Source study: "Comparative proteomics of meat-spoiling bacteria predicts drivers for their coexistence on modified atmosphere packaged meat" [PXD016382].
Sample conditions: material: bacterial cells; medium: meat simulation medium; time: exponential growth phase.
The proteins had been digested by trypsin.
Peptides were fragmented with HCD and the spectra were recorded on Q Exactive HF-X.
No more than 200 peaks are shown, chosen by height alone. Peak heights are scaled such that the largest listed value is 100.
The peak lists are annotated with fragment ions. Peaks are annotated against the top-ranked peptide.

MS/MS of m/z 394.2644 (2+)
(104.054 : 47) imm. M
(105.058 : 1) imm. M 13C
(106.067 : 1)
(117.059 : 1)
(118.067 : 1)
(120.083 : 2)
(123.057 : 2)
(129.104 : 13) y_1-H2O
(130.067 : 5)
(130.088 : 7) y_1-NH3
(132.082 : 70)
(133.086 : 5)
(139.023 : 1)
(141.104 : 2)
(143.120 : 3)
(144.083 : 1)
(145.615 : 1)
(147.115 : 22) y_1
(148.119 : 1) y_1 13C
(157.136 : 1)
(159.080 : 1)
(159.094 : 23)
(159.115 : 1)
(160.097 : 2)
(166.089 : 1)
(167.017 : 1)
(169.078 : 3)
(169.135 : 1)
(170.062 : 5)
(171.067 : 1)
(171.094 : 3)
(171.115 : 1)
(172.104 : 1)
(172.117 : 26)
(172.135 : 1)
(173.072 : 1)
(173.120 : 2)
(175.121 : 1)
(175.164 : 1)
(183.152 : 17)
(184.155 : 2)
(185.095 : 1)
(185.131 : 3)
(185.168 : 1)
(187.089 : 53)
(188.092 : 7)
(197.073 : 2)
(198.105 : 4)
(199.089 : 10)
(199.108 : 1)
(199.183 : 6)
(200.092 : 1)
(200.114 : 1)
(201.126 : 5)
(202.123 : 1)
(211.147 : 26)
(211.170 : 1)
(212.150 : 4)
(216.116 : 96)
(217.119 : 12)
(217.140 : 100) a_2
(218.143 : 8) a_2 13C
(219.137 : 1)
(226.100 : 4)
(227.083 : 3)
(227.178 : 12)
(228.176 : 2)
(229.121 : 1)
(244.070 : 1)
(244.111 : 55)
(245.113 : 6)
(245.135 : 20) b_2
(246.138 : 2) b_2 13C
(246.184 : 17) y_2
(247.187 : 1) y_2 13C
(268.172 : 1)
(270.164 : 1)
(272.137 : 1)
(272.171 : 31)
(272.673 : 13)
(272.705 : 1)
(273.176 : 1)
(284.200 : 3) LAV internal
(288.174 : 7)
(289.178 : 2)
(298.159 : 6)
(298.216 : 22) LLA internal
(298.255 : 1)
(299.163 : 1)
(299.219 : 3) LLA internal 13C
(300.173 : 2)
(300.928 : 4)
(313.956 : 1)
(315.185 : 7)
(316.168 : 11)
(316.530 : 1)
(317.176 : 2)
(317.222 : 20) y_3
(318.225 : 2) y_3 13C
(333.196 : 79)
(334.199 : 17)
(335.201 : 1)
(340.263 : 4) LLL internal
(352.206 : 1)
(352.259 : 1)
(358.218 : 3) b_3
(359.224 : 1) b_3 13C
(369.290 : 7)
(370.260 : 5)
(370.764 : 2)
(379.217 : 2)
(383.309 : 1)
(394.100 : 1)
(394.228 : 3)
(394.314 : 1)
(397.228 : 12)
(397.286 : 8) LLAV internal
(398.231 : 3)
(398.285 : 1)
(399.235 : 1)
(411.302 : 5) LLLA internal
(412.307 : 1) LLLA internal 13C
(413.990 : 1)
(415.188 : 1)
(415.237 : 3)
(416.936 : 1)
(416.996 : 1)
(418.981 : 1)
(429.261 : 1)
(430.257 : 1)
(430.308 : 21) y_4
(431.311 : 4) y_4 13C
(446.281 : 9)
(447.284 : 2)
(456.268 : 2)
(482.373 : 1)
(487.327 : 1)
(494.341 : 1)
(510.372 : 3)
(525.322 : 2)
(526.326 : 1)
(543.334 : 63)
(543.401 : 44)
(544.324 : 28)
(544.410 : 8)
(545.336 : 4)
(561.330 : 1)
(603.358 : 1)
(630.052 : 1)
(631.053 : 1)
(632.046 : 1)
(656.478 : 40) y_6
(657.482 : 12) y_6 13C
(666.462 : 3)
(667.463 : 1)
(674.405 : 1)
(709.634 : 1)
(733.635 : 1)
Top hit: MLLLAVK
Confidence: very high
Precursor mass error: +13.3 ppm
Matched intensity: 30%
Bonds covered: 6 of 6
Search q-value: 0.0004
Observed mass: 786.514 Da